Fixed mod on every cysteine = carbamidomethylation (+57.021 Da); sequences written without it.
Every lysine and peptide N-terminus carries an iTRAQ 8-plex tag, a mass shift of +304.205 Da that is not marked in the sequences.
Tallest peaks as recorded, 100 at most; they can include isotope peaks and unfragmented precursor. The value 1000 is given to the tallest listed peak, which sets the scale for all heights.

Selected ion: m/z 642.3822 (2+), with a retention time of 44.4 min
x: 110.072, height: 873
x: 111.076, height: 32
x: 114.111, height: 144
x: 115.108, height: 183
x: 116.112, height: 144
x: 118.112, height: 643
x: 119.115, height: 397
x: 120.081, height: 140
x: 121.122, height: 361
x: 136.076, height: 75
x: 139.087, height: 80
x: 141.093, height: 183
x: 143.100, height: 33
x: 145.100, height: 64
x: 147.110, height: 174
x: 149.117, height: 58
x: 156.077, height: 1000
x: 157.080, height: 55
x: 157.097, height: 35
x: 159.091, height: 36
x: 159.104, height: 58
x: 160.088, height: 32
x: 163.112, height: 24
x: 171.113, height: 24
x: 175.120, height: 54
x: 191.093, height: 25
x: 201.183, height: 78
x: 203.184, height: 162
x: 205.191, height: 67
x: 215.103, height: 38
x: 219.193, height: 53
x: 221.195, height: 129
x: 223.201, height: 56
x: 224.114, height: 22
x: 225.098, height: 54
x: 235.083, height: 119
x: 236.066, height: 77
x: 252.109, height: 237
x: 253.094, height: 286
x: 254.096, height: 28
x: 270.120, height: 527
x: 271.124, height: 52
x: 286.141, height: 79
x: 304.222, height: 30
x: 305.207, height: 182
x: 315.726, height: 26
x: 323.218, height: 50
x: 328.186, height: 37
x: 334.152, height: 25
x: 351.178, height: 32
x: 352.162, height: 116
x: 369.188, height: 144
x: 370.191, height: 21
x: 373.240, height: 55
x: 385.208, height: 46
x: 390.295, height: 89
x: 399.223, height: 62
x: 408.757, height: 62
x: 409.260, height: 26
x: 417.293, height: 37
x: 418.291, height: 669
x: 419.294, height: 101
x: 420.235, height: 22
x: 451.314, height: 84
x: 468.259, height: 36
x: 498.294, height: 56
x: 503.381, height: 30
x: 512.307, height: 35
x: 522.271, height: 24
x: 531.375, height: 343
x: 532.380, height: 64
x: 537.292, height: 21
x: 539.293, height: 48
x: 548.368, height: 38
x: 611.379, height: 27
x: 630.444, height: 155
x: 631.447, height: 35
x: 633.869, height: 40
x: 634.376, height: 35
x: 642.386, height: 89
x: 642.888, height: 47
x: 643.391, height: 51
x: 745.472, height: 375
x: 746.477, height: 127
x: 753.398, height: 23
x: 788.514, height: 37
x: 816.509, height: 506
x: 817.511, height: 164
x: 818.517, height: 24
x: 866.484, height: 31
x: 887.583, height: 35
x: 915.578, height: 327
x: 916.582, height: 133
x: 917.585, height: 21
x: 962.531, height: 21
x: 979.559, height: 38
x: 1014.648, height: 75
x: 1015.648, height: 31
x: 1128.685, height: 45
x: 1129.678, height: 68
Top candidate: IIVDAVVNH (confidence 99%)
Mods: only the fixed ones
Molecular formula: C51[13C]7H98N15[15N]O16
Mass error: -4.2 ppm
Explained intensity: 77%
Cleavages seen: 8 of 8
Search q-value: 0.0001
Measured neutral mass: 1282.750 Da
Order not fixed by the main ion series: none
Matched peaks: 156.077 is y1; 270.120 is y2; 369.188 is y3; 468.259 is y4; 539.293 is y5; 753.398 is y7; 866.484 is y8; 418.291 is b1; 531.375 is b2; 630.444 is b3; 745.472 is b4; 816.509 is b5; 915.578 is b6; 1014.648 is b7; 1128.685 is b8; 252.109 is y2-H2O; 253.094 is y2-NH3; 351.178 is y3-H2O; 352.162 is y3-NH3; 522.271 is y5-NH3; 390.295 is a1; 503.381 is a2; 788.514 is a5; 887.583 is a6; 633.869 is precursor-NH3(2+); 642.386 is precursor(2+); 171.113 is internal AV; 215.103 is internal VD; 286.141 is internal VDA; 328.186 is internal IVD; 385.208 is internal VDAV; 399.223 is internal IVDA; 110.072 is imm H; 114.111 is tag reporter; 115.108 is tag reporter; 116.112 is tag reporter; 118.112 is tag reporter; 119.115 is tag reporter; 121.122 is tag reporter; 111.076 is imm H+i; 157.080 is y1+i; 254.096 is y2-NH3+i; 271.124 is y2+i; 370.191 is y3+i; 419.294 is b1+i; 532.380 is b2+i; 631.447 is b3+i; 634.376 is precursor-NH3(2+)+i; 642.888 is precursor(2+)+i; 643.391 is precursor(2+)+2i; 746.477 is b4+i; 817.511 is b5+i; 818.517 is b5+2i; 916.582 is b6+i; 917.585 is b6+2i; 1015.648 is b7+i

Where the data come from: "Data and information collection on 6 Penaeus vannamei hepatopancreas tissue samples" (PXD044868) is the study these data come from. Sample organism: Penaeus vannamei. Sample details: material: hepatopancreas; treatment: white spot syndrome virus infection; time: 12 h post infection. The protein sample was treated with trypsin for digestion. Data acquired on Q Exactive HF.